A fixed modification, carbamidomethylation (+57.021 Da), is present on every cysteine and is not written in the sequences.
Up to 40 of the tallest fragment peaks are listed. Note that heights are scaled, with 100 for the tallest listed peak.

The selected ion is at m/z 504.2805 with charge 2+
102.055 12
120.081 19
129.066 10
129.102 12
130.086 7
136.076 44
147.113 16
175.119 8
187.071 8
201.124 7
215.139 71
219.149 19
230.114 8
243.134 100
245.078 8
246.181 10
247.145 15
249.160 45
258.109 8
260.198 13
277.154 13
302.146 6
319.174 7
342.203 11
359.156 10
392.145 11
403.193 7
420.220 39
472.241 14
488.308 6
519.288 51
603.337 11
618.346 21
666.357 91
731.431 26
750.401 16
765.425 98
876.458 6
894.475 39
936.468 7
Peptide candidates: {"IEVFVTSGR": "confident"}
PTMs: none
Formula: C45H74N12O14
Precursor mass error: +1.7 ppm
Cleavages seen: 7 of 8
Source protein: Ribosomal protein S1 (rpsA, A0AAI8MLW1)
Location: 78-86
Species: Helicobacter cinaedi
Precursor neutral mass: 1006.546 Da
Stretches of unproven order: S7-G8
Fragment ions:
243.134 b2
765.425 y7
666.357 y6
215.139 a2
519.288 y5
420.220 y4
894.475 y8
120.081 F immonium
219.149 int(VF-CO)
247.145 int(VF)
102.055 E immonium
342.203 b3
175.119 y1
403.193 y4-NH3
319.174 y3
201.124 int(VT)
302.146 y3-NH3
876.458 y8-H2O
Likely also present: AGEFDEIVK (2+, m/z 504.26): b2 129.066, y1 147.113, y2 246.181, b3 258.109, y4 488.308, y5 603.337, y6 750.401, y8 936.468

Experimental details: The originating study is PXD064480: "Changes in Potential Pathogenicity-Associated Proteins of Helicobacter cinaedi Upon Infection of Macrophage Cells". Biological source: Helicobacter cinaedi CCUG 18818 = ATCC BAA-847. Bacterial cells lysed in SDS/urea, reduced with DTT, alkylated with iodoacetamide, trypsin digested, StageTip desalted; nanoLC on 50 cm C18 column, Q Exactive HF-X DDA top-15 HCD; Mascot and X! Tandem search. The digest was prepared with trypsin.